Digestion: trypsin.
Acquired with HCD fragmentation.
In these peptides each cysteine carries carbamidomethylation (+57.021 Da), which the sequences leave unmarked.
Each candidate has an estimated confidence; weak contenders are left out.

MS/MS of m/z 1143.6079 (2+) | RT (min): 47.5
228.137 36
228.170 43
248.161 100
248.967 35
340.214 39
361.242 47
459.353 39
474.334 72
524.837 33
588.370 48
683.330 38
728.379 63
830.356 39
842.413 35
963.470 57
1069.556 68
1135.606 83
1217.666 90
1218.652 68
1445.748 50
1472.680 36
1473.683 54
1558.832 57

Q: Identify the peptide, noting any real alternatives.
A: KVEEELNNICQDILNLLTK, probability 99%

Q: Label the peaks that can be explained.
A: 228.170 -> b2, 248.161 -> y2, 361.242 -> y3, 474.334 -> y4, 588.370 -> y5, 728.379 -> b6, 842.413 -> b7, 963.470 -> b16²⁺, 1069.556 -> b9, 1217.666 -> y10, 1472.680 -> b12, 1473.683 -> b12+i, 1558.832 -> y13

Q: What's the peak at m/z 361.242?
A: The annotation at m/z 361.242 is y3, which stands for the last 3 residues (LTK), charge 1+.

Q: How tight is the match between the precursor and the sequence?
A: Error in ppm: +3.3 (calculated m/z 1143.6041).

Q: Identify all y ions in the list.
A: y2, y3, y4, y5, y10 and y13.

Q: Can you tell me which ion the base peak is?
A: m/z 248.161: y2, the last 2 residues (TK), charge 1+.